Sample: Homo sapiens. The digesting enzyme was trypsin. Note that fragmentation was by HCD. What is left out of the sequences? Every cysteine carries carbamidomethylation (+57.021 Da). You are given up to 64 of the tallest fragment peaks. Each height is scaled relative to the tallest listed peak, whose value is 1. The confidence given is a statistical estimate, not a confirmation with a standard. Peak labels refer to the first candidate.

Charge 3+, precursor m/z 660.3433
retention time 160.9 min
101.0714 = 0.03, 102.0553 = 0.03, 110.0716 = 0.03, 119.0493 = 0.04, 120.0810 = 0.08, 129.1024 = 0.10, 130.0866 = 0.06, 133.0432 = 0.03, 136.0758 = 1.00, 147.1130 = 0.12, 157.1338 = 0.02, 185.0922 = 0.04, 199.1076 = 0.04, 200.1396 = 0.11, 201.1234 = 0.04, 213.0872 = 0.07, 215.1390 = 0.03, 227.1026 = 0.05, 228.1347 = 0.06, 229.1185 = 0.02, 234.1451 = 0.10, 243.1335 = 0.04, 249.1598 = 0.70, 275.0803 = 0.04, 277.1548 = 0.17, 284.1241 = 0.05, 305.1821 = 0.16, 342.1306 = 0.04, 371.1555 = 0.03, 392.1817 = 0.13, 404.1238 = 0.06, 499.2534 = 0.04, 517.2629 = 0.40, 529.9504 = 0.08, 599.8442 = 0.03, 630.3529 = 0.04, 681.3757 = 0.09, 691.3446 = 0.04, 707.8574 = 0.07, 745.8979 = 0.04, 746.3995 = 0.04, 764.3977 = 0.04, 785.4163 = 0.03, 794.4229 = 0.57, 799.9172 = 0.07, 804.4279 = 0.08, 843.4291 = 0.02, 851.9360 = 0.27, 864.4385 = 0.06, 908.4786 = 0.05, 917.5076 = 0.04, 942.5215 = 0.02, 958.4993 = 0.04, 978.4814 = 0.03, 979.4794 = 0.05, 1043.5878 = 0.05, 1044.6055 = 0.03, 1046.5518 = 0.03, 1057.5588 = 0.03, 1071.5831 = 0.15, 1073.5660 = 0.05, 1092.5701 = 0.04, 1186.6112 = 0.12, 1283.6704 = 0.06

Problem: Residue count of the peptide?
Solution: The peptide is 17 residues long.

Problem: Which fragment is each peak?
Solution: 147.1130 [y(1)], 234.1451 [y(2)], 305.1821 [y(3)], 517.2629 [y(5)], 630.3529 [y(6)], 599.8442 [y(11)++], 681.3757 [y(12)++], 745.8979 [y(13)++], 794.4229 [y(14)++], 529.9504 [y(14)+++], 851.9360 [y(15)++], 908.4786 [y(16)++], 277.1548 [b(2)], 392.1817 [b(3)], 129.1024 [y(1)-H2O], 130.0866 [y(1)-NH3], 499.2534 [y(5)-H2O], 785.4163 [y(14)-H2O++], 843.4291 [y(15)-NH3++], 864.4385 [b(15)-H2O++], 249.1598 [a(2)], 185.0922 [int. DP-CO], 199.1076 [int. PE-CO], 201.1234 [int. LD-CO], 213.0872 [int. DP], 227.1026 [int. PE], 229.1185 [int. LD], 284.1241 [int. PDA], 342.1306 [int. DPE], 371.1555 [int. PDAS], 102.0553 [imm(E)], 136.0758 [imm(Y)], 746.3995 [y(13)++ isotope]

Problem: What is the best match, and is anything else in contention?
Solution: YLDPEYIDRIAIPDASK
Probability correct: 99%
Lower-ranked matches: none found